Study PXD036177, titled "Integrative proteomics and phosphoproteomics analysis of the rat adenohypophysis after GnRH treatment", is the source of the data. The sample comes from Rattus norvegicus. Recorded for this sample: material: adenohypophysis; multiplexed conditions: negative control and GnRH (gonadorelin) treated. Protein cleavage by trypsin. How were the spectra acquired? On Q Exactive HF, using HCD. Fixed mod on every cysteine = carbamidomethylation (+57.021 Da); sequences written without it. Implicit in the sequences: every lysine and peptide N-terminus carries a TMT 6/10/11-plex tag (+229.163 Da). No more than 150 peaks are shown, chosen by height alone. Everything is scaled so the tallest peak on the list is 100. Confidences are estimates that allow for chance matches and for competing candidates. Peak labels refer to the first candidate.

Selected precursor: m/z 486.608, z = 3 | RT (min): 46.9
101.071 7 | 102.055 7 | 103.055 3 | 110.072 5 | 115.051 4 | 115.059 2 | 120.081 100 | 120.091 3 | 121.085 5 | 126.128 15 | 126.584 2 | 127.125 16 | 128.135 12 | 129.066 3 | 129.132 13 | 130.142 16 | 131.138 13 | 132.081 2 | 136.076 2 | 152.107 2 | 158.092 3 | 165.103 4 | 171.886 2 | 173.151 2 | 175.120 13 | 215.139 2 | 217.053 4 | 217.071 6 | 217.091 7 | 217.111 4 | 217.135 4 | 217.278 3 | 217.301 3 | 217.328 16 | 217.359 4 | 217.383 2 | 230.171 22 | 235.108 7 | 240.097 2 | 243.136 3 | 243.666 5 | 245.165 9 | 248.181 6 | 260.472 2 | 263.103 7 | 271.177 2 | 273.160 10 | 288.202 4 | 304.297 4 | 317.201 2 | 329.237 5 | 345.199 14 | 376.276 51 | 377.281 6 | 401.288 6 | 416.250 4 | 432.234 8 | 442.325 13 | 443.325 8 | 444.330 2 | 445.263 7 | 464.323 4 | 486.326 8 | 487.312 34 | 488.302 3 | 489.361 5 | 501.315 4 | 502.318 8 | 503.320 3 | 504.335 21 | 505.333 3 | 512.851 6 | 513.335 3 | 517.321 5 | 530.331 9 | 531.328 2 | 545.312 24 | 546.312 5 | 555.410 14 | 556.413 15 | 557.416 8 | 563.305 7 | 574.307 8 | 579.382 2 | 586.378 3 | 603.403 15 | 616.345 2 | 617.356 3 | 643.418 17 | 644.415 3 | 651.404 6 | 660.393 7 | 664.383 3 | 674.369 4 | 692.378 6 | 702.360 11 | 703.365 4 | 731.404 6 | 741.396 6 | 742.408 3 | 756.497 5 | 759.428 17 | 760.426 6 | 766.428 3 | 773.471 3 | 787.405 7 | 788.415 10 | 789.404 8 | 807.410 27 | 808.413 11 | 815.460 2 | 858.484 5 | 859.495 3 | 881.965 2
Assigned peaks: 376.276 y(1)+, 766.428 y(4)+, 345.199 b(1)+, 432.234 b(2)+, 545.312 b(3)+, 692.378 b(4)+, 505.333 y(2)-H2O+, 674.369 b(4)-H2O+, 317.201 a(1)+, 517.321 a(3)+, 664.383 a(4)+, 101.071 Imm-Q, 120.081 Imm-F, 230.171 whole tag, 126.128 reporter, 127.125 reporter, 128.135 reporter, 129.132 reporter, 130.142 reporter, 131.138 reporter, 121.085 Imm-F iso1, 377.281 y(1)+ iso1, 546.312 b(3)+ iso1
Sequences that fit:
#1 DSLFQDFK	80%
#2 DSLFDQFK	10%
The order of two neighbouring residues is in doubt.
Measured neutral mass: 1456.802 Da